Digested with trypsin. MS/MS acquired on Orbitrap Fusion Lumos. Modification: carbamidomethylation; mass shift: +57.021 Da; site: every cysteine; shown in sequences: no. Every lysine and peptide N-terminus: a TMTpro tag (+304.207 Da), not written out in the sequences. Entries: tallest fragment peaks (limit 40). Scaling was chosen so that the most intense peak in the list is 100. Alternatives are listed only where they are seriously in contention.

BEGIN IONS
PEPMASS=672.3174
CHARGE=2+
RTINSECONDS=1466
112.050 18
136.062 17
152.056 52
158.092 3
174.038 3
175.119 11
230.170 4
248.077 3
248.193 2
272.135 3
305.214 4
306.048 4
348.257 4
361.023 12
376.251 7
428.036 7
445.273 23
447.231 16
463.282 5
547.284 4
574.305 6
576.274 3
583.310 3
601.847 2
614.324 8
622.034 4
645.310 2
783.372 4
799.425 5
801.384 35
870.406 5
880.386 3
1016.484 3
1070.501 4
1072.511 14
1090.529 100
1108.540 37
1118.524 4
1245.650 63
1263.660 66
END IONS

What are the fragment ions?
175.119 is y1; 447.231 is y4; 576.274 is y5; 801.384 is y7; 376.251 is b1; 158.092 is y1-NH3; 272.135 is y2-NH3; 783.372 is y7-H2O; 870.406 is y8-H3PO4; 445.273 is b2-H3PO4; 799.425 is b5-H3PO4; 348.257 is a1; 305.214 is tag ion

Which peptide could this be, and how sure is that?
AS(+79.97)PQEGTNR, very strong

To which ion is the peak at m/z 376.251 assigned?
At m/z 376.251: b1, corresponding to the first residue (A), charge 1+.

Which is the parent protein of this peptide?
Histone-lysine N-methyltransferase EHMT1 (Ehmt1, Q5DW34), residues 80 to 88.

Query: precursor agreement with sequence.
The error is 0.0 ppm, given a calculated m/z of 672.3174.